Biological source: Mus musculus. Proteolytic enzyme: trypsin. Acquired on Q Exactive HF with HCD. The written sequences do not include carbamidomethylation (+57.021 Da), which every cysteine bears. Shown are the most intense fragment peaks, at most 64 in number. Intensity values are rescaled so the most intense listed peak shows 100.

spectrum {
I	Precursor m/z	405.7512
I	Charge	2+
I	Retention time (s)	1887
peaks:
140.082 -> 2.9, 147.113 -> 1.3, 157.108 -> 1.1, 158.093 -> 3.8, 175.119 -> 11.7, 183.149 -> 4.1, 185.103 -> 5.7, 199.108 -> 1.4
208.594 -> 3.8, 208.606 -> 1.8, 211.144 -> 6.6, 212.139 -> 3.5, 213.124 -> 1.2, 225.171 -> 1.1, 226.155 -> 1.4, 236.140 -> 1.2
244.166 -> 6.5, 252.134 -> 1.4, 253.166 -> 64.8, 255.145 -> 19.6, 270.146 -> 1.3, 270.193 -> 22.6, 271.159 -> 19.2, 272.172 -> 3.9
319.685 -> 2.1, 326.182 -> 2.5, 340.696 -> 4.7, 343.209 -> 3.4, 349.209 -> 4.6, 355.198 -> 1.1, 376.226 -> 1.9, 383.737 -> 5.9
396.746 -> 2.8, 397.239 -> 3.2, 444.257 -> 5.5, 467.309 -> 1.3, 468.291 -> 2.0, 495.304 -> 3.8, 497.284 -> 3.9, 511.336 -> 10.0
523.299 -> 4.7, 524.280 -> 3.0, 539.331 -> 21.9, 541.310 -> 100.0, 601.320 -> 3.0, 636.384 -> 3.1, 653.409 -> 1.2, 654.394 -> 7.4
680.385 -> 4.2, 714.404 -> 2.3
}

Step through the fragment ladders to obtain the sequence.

The uncharged mass of the precursor at m/z 405.7512 (2+) is 809.488 Da.

y ions in order from the C-terminus, measured from water plus a proton (19.018):
y1 175.119: +156.101 = R
y2 272.172: +97.053 = P
y3 343.209: +71.037 = A
y4 444.257: +101.048 = T
y5 541.310: +97.053 = P
Last y -> MH+ (whole peptide): 269.19 = possibly L/I + R (order not shown)

The b series goes from the N-terminus, and its starting value is a proton (1.007):
b2 270.193: +269.186 = possibly L/I + R (order not shown)
b4 468.291: +198.098 = possibly P + T (order not shown)
b5 539.331: +71.040 = A
b6 636.384: +97.053 = P
Gap between the last b ion and the whole peptide (MH+, less water): 156.10 = R

From these steps alone: <gap 269.186>PTAPR.

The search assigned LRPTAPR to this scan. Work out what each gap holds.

LR weighs 269.185, for the gap of 269.186.
Peptide mass: 809.487 Da (calculated).

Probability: 0.99
Peak labels: 157.108: y_1-H2O+, 158.093: y_1-NH3+, 175.119: y_1+, 199.108: internal-PT, 252.134: internal-PTA-H2O, 253.166: b_2-NH3+, 255.145: y_2-NH3+, 270.146: internal-PTA, 270.193: b_2+, 271.159: y_5++, 272.172: y_2+, 326.182: y_3-NH3+, 340.696: y_6-NH3++, 343.209: y_3+, 349.209: y_6++, 396.746: prec-H2O++, 397.239: prec-NH3++, 444.257: y_4+, 468.291: b_4+, 511.336: a_5+, 523.299: y_5-H2O+, 524.280: y_5-NH3+, 539.331: b_5+, 541.310: y_5+, 636.384: b_6+, 680.385: y_6-NH3+